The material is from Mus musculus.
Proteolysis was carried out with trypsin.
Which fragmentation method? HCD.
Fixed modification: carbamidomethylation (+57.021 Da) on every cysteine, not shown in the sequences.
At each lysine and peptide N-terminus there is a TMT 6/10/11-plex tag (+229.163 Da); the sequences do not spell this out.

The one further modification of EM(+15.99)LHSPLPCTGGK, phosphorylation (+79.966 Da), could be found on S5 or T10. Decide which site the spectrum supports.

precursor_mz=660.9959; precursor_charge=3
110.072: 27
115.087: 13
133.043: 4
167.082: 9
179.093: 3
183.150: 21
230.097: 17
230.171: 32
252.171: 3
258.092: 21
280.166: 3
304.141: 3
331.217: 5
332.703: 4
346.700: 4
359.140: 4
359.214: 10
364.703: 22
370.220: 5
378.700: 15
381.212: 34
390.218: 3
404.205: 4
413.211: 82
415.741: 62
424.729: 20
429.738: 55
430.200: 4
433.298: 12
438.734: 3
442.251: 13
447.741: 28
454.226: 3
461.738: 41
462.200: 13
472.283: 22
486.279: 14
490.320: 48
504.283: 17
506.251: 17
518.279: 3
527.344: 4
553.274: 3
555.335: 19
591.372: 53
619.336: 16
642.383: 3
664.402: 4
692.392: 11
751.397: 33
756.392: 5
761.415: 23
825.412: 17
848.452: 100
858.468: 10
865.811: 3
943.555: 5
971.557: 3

The assignment to S5 agrees with y4 at 591.372, y5 at 751.397 and y6 at 848.452, while the assignment to T10 does not. Localized to S5: EM(+15.99)LHS(+79.97)PLPCTGGK.

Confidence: 99%
Marked peaks: imm. H 110.072; imm. C(cam) 133.043; internal-PC-CO 230.097; cleaved tag 230.171; internal-PC 258.092; a1 331.217; internal-PCT 359.140; b1 359.214; b4²⁺ 378.700; b5-H3PO4²⁺ 413.211; y6²⁺ 424.729; y2 433.298; b2-CH4SO 442.251; b6-H3PO4²⁺ 461.738; b5²⁺ 462.200; y3 490.320; b2 506.251; b7-H3PO4²⁺ 518.279; b3-CH4SO 555.335; y4 591.372; b3 619.336; b4-CH4SO 692.392; y5 751.397; b4 756.392; b5-H3PO4 825.412; y6 848.452